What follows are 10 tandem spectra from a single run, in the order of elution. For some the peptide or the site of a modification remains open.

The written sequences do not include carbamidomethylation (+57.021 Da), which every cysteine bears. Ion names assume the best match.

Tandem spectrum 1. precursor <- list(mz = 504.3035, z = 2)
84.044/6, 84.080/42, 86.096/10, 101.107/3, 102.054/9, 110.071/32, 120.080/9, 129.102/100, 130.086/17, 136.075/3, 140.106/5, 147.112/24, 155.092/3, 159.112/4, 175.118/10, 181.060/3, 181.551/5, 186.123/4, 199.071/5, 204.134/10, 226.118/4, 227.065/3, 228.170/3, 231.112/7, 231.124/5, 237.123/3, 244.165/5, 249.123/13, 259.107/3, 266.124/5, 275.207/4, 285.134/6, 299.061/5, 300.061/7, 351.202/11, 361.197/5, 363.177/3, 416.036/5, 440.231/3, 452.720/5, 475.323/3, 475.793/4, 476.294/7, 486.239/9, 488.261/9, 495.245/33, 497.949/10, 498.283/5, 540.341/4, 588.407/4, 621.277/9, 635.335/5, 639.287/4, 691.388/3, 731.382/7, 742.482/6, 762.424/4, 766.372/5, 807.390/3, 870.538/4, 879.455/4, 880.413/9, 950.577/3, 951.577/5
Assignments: 147.112: y1+, 742.482: y6+, 870.538: y7+, 266.124: b2+, 691.388: b5+, 762.424: b6+, 129.102: y1-H2O+, 130.086: y1-NH3+, 228.170: y2-H2O+, 361.197: b3-H2O+, 84.044: imm Q-NH3, 84.080: imm K-NH3, 86.096: imm L/I, 101.107: imm K, 110.071: imm H
Peptide call: HQIK[Propionyl]QAVK (favoured, 75%)

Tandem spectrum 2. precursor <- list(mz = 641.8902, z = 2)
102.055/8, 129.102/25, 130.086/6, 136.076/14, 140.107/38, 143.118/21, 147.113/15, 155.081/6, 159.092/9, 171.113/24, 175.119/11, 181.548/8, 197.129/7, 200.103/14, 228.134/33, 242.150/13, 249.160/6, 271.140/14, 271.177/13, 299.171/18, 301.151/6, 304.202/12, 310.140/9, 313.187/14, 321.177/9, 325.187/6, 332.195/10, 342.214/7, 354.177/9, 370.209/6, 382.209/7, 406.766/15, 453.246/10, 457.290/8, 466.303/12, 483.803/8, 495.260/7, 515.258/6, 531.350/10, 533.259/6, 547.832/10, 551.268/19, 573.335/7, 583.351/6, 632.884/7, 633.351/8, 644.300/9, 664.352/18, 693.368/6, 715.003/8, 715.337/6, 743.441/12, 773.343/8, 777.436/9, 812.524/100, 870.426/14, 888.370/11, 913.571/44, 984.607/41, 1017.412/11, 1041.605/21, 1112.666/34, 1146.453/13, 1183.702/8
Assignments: 147.113: y1+, 531.350: y4+, 812.524: y6+, 406.766: y6++, 913.571: y7+, 457.290: y7++, 984.607: y8+, 1112.666: y10+, 1183.702: y11+, 171.113: b2+, 228.134: b3+, 299.171: b4+, 370.209: b5+, 129.102: y1-H2O+, 130.086: y1-NH3+, 483.803: y8-H2O++, 547.832: y10-H2O++, 583.351: y11-H2O++, 453.246: b6-H2O+, 143.118: a2+, 271.177: a4+, 342.214: a5+, 632.884: parent-H2O++, 200.103: int. AGA, 271.140: int. AGAA, 301.151: int. GAAT, 466.303: int. PK[Propionyl]K[Propionyl]
Peptide call: VAGAATPK[Propionyl]K[Propionyl]SIK (probable, 90%)
Protein: Histone H1.3 (H1-3, P16402)

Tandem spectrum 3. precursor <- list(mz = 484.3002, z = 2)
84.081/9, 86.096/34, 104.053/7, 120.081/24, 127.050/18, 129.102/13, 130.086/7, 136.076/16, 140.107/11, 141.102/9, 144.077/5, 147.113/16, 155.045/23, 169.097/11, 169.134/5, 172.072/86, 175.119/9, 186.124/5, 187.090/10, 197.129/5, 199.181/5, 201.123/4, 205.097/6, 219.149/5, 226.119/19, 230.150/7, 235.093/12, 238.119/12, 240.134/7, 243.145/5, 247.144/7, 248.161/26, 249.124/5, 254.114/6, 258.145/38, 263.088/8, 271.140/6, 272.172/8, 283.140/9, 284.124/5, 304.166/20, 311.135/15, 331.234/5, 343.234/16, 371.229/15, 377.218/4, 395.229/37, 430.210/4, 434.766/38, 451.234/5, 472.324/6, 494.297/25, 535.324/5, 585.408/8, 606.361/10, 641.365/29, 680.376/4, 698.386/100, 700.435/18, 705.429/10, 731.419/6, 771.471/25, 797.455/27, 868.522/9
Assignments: 175.119: y1+, 472.324: y3+, 585.408: y4+, 700.435: y5+, 771.471: y6+, 868.522: y7+, 434.766: y7++, 197.129: b2+, 169.134: a2+, 86.096: imm L/I
Peptide call: VPADLLK[Propionyl]R (probable, 90%)
Protein: DNA-dependent protein kinase catalytic subunit (PRKDC, P78527)

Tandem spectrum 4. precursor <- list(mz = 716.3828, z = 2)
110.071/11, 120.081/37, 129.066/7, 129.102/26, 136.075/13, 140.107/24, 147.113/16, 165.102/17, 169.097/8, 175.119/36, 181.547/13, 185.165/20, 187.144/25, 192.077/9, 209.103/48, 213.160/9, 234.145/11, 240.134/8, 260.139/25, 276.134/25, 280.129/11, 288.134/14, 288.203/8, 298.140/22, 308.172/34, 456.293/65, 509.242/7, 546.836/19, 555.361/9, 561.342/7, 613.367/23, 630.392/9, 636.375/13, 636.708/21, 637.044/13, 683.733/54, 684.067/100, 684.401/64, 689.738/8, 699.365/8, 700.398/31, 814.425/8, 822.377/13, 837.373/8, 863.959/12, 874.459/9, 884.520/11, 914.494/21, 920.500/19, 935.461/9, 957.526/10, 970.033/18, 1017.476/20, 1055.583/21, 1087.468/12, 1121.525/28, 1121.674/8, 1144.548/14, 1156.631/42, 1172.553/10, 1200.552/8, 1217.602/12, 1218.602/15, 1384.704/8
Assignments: 175.119: y1+, 288.203: y2+, 613.367: y5+, 700.398: y6+, 884.520: y7+, 1055.583: y9+, 1156.631: y10+, 276.134: b2+, 120.081: imm F
Peptide call: FQTGNK[Propionyl]SPEVLR (probable, 90%)
Protein: Chloride channel CLIC-like protein 1 (CLCC1, Q96S66)

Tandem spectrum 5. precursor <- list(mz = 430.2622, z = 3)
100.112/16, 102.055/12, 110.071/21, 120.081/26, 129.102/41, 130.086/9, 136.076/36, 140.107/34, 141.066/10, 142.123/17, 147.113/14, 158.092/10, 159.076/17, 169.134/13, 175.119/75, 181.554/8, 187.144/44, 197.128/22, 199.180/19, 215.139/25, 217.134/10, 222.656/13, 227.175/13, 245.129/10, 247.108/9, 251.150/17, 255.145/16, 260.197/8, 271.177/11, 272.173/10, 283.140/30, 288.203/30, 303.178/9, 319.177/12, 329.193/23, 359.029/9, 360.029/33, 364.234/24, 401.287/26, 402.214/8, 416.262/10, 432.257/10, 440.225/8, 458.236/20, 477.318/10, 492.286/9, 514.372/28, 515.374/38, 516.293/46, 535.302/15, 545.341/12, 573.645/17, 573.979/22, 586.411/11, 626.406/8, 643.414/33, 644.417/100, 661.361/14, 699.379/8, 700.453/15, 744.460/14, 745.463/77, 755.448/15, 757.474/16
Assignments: 175.119: y1+, 272.173: y2+, 329.193: y3+, 458.236: y4+, 699.379: y6+, 227.175: b2+, 364.234: b3+, 477.318: b4+, 158.092: y1-NH3+, 255.145: y2-NH3+, 440.225: y4-H2O+, 199.180: a2+, 102.055: imm E, 110.071: imm H
Peptide call: ILHLLGK[Propionyl]EGPR (probable, 90%)
Protein: Coatomer subunit gamma-2 (COPG2, Q9UBF2)

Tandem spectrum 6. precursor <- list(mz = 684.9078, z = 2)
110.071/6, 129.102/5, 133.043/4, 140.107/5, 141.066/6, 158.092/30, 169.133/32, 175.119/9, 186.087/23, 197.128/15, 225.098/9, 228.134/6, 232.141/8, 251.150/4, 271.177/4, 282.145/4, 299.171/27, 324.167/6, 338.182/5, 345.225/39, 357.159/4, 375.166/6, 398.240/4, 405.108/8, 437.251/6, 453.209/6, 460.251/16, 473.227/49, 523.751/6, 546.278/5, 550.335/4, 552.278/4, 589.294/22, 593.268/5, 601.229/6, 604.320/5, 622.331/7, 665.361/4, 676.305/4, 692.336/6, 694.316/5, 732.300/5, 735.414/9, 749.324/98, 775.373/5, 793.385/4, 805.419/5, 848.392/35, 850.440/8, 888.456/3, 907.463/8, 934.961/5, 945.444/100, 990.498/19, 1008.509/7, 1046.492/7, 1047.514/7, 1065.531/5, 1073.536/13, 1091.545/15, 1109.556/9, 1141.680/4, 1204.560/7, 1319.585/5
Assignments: nothing assigned
Peptide call: unassigned

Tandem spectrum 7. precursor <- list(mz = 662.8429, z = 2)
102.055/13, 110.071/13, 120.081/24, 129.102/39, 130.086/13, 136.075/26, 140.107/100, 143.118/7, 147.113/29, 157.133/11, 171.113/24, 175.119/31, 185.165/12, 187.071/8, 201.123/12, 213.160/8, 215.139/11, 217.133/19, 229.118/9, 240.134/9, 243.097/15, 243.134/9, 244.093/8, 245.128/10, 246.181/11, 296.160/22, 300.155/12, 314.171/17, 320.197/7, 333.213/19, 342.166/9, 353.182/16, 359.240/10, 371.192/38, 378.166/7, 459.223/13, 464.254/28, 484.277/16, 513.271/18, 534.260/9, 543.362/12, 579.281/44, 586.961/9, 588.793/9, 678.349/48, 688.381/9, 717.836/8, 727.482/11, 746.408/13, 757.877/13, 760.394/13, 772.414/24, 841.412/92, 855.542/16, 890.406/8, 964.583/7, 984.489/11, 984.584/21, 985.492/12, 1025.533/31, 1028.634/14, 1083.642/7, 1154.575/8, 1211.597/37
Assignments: 147.113: y1+, 246.181: y2+, 333.213: y3+, 464.254: y4+, 579.281: y5+, 678.349: y6+, 841.412: y7+, 1025.533: y8+, 513.271: y8++, 1154.575: y9+, 1211.597: y10+, 171.113: b2+, 300.155: b3+, 484.277: b4+, 746.408: b6+, 129.102: y1-H2O+, 130.086: y1-NH3+, 143.118: a2+, 187.071: int. GE, 296.160: int. EK[Propionyl]-H2O, 314.171: int. EK[Propionyl], 353.182: int. GEK[Propionyl]-H2O, 371.192: int. GEK[Propionyl], 378.166: int. YVD, 102.055: imm E, 136.075: imm Y
Peptide call: IGEK[Propionyl]YVDMSVK (probable, 90%)
Protein: ATP synthase peripheral stalk subunit OSCP, mitochondrial (ATP5PO, P48047)

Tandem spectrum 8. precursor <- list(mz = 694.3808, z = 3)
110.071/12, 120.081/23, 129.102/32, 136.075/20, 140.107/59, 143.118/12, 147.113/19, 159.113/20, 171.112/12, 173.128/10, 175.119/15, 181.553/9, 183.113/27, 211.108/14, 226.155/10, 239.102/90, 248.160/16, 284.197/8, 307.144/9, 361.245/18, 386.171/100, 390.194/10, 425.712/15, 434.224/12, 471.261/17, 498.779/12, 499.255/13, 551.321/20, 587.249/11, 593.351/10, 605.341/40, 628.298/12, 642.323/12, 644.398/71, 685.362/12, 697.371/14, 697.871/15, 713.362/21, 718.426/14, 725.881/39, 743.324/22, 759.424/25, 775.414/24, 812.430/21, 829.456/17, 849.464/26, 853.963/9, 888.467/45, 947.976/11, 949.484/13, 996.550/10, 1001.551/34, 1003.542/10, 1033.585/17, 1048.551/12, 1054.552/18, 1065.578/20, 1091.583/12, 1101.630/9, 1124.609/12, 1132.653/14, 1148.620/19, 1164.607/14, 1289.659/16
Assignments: 175.119: y1+, 605.341: y5+, 718.426: y6+, 849.464: y7+, 1033.585: y8+, 1132.653: y9+, 390.194: b6++, 425.712: b7++, 949.484: b8+, 1048.551: b9+, 110.071: imm H, 120.081: imm F
Peptide call: K[Propionyl]QTHNNAVVK[Propionyl]MLPSFVR (favoured, 70%)

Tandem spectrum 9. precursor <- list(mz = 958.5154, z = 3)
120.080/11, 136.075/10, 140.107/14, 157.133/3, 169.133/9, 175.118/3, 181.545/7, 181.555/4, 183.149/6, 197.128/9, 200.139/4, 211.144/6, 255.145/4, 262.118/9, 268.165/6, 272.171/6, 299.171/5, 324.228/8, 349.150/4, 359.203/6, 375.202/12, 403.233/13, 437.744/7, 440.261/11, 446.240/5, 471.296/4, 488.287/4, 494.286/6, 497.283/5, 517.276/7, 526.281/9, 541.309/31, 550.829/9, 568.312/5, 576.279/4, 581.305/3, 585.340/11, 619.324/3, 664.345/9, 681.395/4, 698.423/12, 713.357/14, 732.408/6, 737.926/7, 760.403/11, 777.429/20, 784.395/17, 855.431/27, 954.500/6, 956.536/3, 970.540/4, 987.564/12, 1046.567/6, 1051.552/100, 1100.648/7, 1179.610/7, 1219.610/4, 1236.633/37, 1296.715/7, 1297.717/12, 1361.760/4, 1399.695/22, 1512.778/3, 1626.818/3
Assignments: 175.118: y1+, 272.171: y2+, 440.261: y4+, 541.309: y5+, 713.357: y7+, 784.395: y8+, 855.431: y9+, 954.500: y10+, 1051.552: y11+, 526.281: y11++, 1179.610: y12+, 1236.633: y13+, 1399.695: y14+, 1512.778: y15+, 1626.818: y16+, 403.233: b3+, 517.276: b4+, 664.345: b5+, 777.429: b6+, 437.744: b7++, 987.564: b8+, 494.286: b8++, 1100.648: b9+, 550.829: b9++, 1361.760: b11+, 737.926: b12++, 255.145: y2-NH3+, 581.305: y12-H2O++, 1219.610: y13-NH3+, 760.403: b6-NH3+, 970.540: b8-NH3+, 169.133: int. PV-CO, 183.149: int. LP-CO, 197.128: int. PV, 211.144: int. LP, 262.118: int. NF, 268.165: int. PVA, 299.171: int. K[Propionyl]N, 324.228: int. LPI, 349.150: int. YGQ, 375.202: int. NFL, 446.240: int. K[Propionyl]NF, 471.296: int. FLPI, 488.287: int. ILFN, 585.340: int. PILFN, 698.423: int. PILFNL, 120.080: imm F, 136.075: imm Y
Peptide call: FAK[Propionyl]NFLPILFNLYGQPVAAGDTPAPR (favoured, 80%)

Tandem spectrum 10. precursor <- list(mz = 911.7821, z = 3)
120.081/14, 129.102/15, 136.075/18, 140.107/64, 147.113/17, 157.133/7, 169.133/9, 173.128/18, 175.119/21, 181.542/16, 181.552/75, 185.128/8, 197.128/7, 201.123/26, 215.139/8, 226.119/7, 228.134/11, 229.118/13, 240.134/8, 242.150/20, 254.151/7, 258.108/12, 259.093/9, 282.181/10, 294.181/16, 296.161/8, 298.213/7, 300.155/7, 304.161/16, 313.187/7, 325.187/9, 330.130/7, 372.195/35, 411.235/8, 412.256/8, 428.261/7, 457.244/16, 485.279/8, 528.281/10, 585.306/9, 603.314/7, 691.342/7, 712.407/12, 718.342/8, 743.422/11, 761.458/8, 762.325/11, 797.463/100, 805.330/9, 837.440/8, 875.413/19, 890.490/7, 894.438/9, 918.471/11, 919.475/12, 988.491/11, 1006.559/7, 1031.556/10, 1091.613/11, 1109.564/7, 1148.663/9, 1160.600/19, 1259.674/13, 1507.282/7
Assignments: 147.113: y1+, 294.181: y2+, 457.244: y3+, 528.281: y4+, 691.342: y5+, 918.471: y7+, 1031.556: y8+, 1160.600: y9+, 1259.674: y10+, 603.314: b5+, 718.342: b6+, 129.102: y1-H2O+, 585.306: b5-H2O+, 120.081: imm F, 136.075: imm Y, 919.475: y7+ M+1
Peptide call: MSK[Propionyl]TVDLQDAEEAVELVQYAYFK (probable, 90%)
Protein: DNA replication licensing factor MCM3 (MCM3, P25205)

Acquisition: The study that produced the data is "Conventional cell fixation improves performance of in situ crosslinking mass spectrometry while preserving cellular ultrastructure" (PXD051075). The study covers Escherichia coli and Homo sapiens. Sample conditions: strain: A549; material: cells; treatment: 4% formaldehyde fixation; dose: 1 mM labeling reagent; time: 30 min labeling; medium: Ham's F-12K with 10% FBS. The peptides come from proteins digested with trypsin. Measured on Orbitrap Eclipse (HCD).